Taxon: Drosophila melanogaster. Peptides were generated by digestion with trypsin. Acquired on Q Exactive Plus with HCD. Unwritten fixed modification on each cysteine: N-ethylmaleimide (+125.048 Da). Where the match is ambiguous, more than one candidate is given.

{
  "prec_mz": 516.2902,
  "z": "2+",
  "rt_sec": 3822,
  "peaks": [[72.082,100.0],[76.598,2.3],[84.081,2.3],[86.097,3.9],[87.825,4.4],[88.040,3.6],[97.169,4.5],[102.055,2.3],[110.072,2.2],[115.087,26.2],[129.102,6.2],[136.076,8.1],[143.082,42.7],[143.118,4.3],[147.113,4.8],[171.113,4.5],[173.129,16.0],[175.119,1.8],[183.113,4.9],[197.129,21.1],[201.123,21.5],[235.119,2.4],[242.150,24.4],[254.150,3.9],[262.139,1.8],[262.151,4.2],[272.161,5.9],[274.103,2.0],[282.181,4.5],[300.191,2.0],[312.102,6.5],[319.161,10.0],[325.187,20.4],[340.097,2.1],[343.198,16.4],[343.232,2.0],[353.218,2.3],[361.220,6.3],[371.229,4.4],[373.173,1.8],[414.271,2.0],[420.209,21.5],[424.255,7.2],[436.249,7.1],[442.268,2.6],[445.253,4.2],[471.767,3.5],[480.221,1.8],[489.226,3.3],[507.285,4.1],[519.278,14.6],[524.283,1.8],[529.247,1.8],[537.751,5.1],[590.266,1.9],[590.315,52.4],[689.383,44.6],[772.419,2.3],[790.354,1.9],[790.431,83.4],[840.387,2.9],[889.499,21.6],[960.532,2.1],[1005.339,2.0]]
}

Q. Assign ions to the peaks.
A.
Imm-V	72.082
Imm-K-NH3	84.081
Imm-D	88.040
a2	115.087
y1-H2O	129.102
b2	143.082
internal-AV-CO	143.118
y1	147.113
internal-AV	171.113
internal-VT-CO	173.129
internal-VT-H2O	183.113
internal-VT	201.123
b3	242.150
internal-AVT-H2O	254.150
y2	262.139
internal-AVT	272.161
internal-TGD	274.103
internal-VTV-H2O	282.181
internal-VTV	300.191
y3	319.161
b4-H2O	325.187
b4	343.198
internal-AVTV	371.229
internal-VTGD	373.173
a5	414.271
y4	420.209
b5-H2O	424.255
y9-H2O 2+	436.249
b5	442.268
y9 2+	445.253
y10-H2O 2+	471.767
prec-H2O 2+	507.285
y5	519.278
y6	590.315
y7	689.383
y8-H2O	772.419
y8	790.431
y9	889.499
y10	960.532

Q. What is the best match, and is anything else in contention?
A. AAVTVAVTGDK (prob. 99%)

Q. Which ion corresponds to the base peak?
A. The identity of the m/z 72.082 peak is Imm-V: the immonium ion of valine.

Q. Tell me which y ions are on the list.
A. y1, y2, y3, y4, y5, y6, y7, y8, y9 and y10.